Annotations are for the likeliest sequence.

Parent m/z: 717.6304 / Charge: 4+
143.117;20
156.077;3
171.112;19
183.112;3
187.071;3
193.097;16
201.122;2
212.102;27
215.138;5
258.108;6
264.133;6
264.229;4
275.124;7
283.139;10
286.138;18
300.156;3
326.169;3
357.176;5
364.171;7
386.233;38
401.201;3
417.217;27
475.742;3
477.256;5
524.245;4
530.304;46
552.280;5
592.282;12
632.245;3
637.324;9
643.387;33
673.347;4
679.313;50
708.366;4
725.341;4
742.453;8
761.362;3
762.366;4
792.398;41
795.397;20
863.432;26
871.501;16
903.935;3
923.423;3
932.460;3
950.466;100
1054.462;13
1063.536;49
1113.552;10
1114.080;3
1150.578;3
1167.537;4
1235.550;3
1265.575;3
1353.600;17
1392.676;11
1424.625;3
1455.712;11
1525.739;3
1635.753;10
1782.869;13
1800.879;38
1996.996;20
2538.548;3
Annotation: 1063.536 = b18²⁺, 530.304 = y5, 1800.879 = b15, 643.387 = y6, 417.217 = y4, 1996.996 = b17, 193.097 = a1, 871.501 = y8, 1782.869 = b15-H2O, 1455.712 = b12, 742.453 = y7, 264.133 = a2, 552.280 = b4, 1150.578 = b9, 326.169 = int(PVE)
Peptide: [+57.0215]-YAFLLHGYQPAHPTFPVEVLINAGR 35%; alternatively none of these 65%
Observed mass: 2866.492 Da

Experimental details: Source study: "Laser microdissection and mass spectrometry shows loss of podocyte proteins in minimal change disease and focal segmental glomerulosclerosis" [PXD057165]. Sample source (organism): Homo sapiens. The sample: material: kidney glomeruli (laser-microdissected, FFPE biopsy); clinical group: control (time zero kidney transplant). The peptides result from digestion with trypsin. Source instrument: Q Exactive.